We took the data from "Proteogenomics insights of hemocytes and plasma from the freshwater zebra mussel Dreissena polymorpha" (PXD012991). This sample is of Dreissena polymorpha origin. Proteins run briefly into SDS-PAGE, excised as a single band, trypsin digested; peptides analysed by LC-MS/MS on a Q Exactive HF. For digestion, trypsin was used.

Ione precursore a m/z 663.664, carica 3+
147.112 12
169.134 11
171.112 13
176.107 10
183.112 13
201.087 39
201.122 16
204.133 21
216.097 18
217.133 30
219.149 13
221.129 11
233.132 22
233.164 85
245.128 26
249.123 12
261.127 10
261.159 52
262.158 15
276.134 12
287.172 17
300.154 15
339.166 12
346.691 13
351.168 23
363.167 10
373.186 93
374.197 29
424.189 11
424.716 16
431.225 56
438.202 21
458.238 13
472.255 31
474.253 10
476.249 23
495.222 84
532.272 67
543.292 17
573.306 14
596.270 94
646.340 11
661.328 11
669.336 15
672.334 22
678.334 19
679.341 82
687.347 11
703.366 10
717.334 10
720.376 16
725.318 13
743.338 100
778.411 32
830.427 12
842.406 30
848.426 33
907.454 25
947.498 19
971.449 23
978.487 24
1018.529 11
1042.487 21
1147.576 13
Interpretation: FLSQPFQVAEVFTGSM(+15.99)GK
Conf.: 99%
Monoisotopic mass: 1987.9713 Da | Intensity explained: 84% | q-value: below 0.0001 | Source protein: ATP synthase subunit beta (DPMN_063231, A0A9D4HJY7) | Residues: 458-475 | Observed mass: 1987.970 Da | Residues whose order the peaks leave open: F1-L2, S3-Q4
Ions assigned:
147.112 12 "y1"
169.134 11 "unknown"
171.112 13 "int(VA)"
176.107 10 "unknown"
183.112 13 "int(LS-H2O)"
201.087 39 "int(AE)"
201.122 16 "int(LS)"
204.133 21 "y2"
216.097 18 "int(SQ)"
217.133 30 "int(PF-CO)"
219.149 13 "unknown"
221.129 11 "int(FT-CO)"
233.132 22 "unknown"
233.164 85 "a2"
245.128 26 "int(PF)"
249.123 12 "int(FT)"
261.127 10 "unknown"
261.159 52 "b2"
262.158 15 "unknown"
276.134 12 "int(FQ)"
287.172 17 "y3-CH4SO"
300.154 15 "int(VAE)"
339.166 12 "unknown"
346.691 13 "unknown"
351.168 23 "y3"
363.167 10 "y7-H2O++"
373.186 93 "int(QPF)"
374.197 29 "unknown"
424.189 11 "unknown"
424.716 16 "unknown"
431.225 56 "y5-CH4SO"
438.202 21 "y4"
458.238 13 "b4-H2O"
472.255 31 "int(PFQV)"
474.253 10 "unknown"
476.249 23 "b4"
495.222 84 "y5"
532.272 67 "y6-CH4SO"
543.292 17 "int(PFQVA)"
573.306 14 "b5"
596.270 94 "y6"
646.340 11 "unknown"
661.328 11 "unknown"
669.336 15 "unknown"
672.334 22 "int(PFQVAE)"
678.334 19 "unknown"
679.341 82 "y7-CH4SO"
687.347 11 "unknown"
703.366 10 "unknown"
717.334 10 "unknown"
720.376 16 "b6"
725.318 13 "unknown"
743.338 100 "y7"
778.411 32 "y8-CH4SO"
830.427 12 "b7-H2O"
842.406 30 "y8"
848.426 33 "b7"
907.454 25 "y9-CH4SO"
947.498 19 "b8"
971.449 23 "y9"
978.487 24 "y10-CH4SO"
1018.529 11 "b9"
1042.487 21 "y10"
1147.576 13 "b10"